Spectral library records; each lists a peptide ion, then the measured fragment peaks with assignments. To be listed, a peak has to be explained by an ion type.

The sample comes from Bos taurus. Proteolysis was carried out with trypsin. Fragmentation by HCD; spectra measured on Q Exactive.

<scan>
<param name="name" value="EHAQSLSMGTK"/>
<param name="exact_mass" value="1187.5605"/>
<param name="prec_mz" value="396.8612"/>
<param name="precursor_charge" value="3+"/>
<peak_mz>523.255 147.113 305.182 553.238 535.226 249.098 417.213 436.222 267.108 248.160 320.135 338.147 505.243 466.204 448.194 268.117 287.170 636.335</peak_mz>
<rel_int>999 748 537 425 391 317 289 268 246 167 153 137 100 100 99 97 76 61</rel_int>
<label>"y5" "y1" "y3" "b5" "b5-H2O" "b2-H2O" "y8-H2O++" "y4" "b2" "y2" "b3-H2O" "b3" "y5-H2O" "b4" "b4-H2O" "b5-H2O++" "y3-H2O" "y6"</label>
</scan>
Reliability: 99%

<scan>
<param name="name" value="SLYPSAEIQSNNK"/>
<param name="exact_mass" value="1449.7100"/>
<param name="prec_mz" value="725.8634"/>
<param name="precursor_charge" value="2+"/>
<peak_mz>1087.537 544.272 201.123 625.804 173.128 990.485 903.451 703.375 832.411 462.231 590.294 147.113 364.185 385.173 1070.516 1250.600 185.092 1069.519 535.762 157.097 261.154 535.265 573.260 498.256 261.124 617.284 233.128 238.119 256.129 242.150</peak_mz>
<rel_int>999 802 371 343 275 240 151 128 124 108 95 94 89 81 67 62 58 49 48 48 43 43 42 39 38 37 36 30 29 29</rel_int>
<label>"y10" "y10++" "b2" "y11++" "a2" "y9" "y8" "y6" "y7" "y4" "y5" "y1" "b3" "internal PSAE" "y10-NH3" "y11" "internal PS" "y10-H2O" "y10-NH3++" "internal PS-CO" "y2" "y10-H2O++" "y5-NH3" "internal PSAEI" "internal YP" "y11-NH3++" "internal YP-CO" "internal PSA-H2O" "internal PSA" "internal IQ"</label>
</scan>
Reliability: 99%

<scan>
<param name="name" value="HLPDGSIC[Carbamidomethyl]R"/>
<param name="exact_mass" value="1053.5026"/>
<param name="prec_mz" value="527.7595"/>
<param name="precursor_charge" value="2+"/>
<peak_mz>804.366 223.155 251.150 592.285 175.119 917.449 402.689 201.123 173.129</peak_mz>
<rel_int>999 562 519 203 96 58 40 22 19</rel_int>
<label>"y7" "a2" "b2" "y5" "y1" "y8" "y7++" "internal SI" "internal SI-CO"</label>
</scan>
Reliability: 98%

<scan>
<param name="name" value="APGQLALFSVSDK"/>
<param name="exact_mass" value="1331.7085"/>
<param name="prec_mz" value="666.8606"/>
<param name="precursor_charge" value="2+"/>
<peak_mz>866.462 1164.629 262.140 147.113 795.426 979.538 354.176 283.141 349.173 682.341 535.273 141.102 169.097 467.265 226.118 450.234</peak_mz>
<rel_int>999 806 753 730 641 598 452 429 356 348 340 333 309 220 208 168</rel_int>
<label>"y8" "y11" "y2" "y1" "y7" "y9" "b4" "internal PGQ" "y3" "y6" "y5" "a2" "b2" "b5" "b3" "b5-NH3"</label>
</scan>
Reliability: 99%